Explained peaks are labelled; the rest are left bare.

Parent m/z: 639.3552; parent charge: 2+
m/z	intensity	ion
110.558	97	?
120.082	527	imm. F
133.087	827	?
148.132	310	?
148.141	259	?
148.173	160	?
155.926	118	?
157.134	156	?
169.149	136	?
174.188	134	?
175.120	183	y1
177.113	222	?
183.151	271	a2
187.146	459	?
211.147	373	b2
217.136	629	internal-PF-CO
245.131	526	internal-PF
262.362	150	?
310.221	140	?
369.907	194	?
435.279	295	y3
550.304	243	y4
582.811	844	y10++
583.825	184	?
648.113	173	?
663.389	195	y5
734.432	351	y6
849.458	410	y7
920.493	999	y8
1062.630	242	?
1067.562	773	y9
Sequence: IPFADALDLFR (confidence 99%)
Formula: C61H92N14O16; Monoisotopic mass: 1276.6816 Da; Intensity explained: 63%; Backbone bonds with an ion: 9 of 10; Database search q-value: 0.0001; Source protein: DNA primase large subunit (PRIM2, P49643); Protein's organism: Homo sapiens; Precursor neutral mass: 1276.696 Da; Order not fixed by the main ion series: L9-F10

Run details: Sampled organism(s): Homo sapiens. Conditions of this sample: strain: A375; material: cell lysate; treatment: RNA pulldown bait PURPL RNA; extract: RNA pulldown, in-gel trypsin digest. Protein cleavage by trypsin. The measurements used Orbitrap Fusion as the mass spectrometer and HCD for fragmentation.